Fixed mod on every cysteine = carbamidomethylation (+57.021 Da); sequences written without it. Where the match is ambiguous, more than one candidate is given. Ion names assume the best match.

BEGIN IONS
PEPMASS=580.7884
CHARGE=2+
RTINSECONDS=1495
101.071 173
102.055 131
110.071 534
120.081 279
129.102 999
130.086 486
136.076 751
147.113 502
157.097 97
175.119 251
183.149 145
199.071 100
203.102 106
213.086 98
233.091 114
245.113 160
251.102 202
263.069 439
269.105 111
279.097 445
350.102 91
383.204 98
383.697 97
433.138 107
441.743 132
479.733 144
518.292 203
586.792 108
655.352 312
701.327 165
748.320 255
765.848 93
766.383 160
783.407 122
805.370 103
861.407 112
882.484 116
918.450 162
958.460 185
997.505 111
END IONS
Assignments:
* 147.113 = y1 +K
* 518.292 = y5
* 655.352 = y6 +H
* 783.407 = y7 +Q
* 882.484 = y8 +V
* 441.743 = y8^2+
* 997.505 = y9 +D
* 279.097 = b2 +YD
* 129.102 = y1-H2O
* 130.086 = y1-NH3
* 766.383 = y7-NH3
* 383.204 = y7-H2O^2+
* 383.697 = y7-NH3^2+
* 251.102 = a2
* 101.071 = imm. Q
* 110.071 = imm. H
* 136.076 = imm. Y
ID: YDVQHNGSLK - 0.99
Modified residues: none | Molecular formula: C50H77N15O17 | Monoisotopic mass: 1159.5622 Da | Share of listed intensity explained: 60% | Cleavages seen: 6 of 9 | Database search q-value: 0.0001 | Protein match: Inositol hexakisphosphate and diphosphoinositol-pentakisphosphate kinase 2 (PPIP5K2, O43314) | Position in protein: 732-741 | Species: Homo sapiens | Measured neutral mass: 1159.562 Da | Order not fixed by the main ion series: N6-L9

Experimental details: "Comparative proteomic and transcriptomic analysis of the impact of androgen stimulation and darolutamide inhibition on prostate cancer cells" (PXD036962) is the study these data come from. Organism(s): Homo sapiens. The sample: strain: VCaP; material: prostate cancer cell line. Digestion enzyme: trypsin. Setup: Q Exactive Plus, HCD.